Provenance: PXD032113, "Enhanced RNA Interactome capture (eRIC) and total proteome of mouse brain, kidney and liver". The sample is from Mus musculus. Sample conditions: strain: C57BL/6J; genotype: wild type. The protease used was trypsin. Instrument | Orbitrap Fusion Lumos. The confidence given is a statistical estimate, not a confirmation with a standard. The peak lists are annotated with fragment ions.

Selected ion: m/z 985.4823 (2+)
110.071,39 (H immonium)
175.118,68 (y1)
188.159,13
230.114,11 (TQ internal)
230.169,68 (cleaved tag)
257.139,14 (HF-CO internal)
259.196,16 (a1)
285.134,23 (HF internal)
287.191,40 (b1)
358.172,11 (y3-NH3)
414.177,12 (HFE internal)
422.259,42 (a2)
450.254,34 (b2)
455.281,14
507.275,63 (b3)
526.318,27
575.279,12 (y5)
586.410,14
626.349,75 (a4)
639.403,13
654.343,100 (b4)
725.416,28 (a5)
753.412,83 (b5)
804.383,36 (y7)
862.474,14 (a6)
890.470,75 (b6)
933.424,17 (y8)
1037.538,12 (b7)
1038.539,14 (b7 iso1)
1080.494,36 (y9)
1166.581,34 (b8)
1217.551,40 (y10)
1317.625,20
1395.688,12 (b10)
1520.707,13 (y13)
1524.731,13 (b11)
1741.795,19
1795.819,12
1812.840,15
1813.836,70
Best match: (tmt)-GYGFVHFETQEAAER - firm, 99%
Mods: a TMT 6/10/11-plex tag on the N-terminus
Elemental formula: C86[13C]4H129N22[15N]O27
Monoisotopic mass: 1968.9533 Da
Precursor mass error: -1.6 ppm
Intensity explained: 83%
Backbone bonds with an ion: 11 of 14
Protein match: Polyadenylate-binding protein 1 (Pabpc1, P29341)
Protein positions: 139-153
Protein's organism: Mus musculus
Precursor neutral mass: 1968.950 Da
Order not fixed by the main ion series: T9-Q10, A12-E14